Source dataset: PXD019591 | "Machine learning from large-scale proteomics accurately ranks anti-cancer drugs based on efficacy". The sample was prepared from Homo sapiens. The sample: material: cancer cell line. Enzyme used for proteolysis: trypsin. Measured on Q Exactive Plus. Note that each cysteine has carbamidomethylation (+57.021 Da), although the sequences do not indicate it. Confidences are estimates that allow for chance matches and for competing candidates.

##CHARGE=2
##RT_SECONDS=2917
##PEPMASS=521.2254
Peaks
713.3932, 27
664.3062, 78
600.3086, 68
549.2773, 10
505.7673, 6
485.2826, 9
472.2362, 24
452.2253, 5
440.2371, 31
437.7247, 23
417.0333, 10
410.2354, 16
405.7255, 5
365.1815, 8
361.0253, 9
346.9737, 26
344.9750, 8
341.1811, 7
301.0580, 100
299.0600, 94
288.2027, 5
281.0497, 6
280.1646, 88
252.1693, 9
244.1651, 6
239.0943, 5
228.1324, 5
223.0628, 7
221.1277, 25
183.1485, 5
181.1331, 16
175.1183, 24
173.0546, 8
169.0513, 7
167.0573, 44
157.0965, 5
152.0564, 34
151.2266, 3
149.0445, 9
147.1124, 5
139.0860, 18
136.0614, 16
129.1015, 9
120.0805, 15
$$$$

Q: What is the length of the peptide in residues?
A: The peptide is 8 residues long.

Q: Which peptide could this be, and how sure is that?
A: S[Phospho]PLDNM[Oxidation]IR
Probability correct: 0.99

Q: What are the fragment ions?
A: 175.1183 is y1, 280.1646 is b3-H3PO4, 288.2027 is y2, 405.7255 is y7-CH4SO++, 437.7247 is y7++, 472.2362 is parent-H3PO4++, 485.2826 is y4-CH4SO, 549.2773 is y4, 600.3086 is y5-CH4SO, 664.3062 is y5, 713.3932 is y6-CH4SO

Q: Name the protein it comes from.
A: Transcription factor ETV6 (ETV6, P41212), residues 203 to 210.

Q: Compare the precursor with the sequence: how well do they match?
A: Computed m/z 521.2254, giving 0.0 ppm error.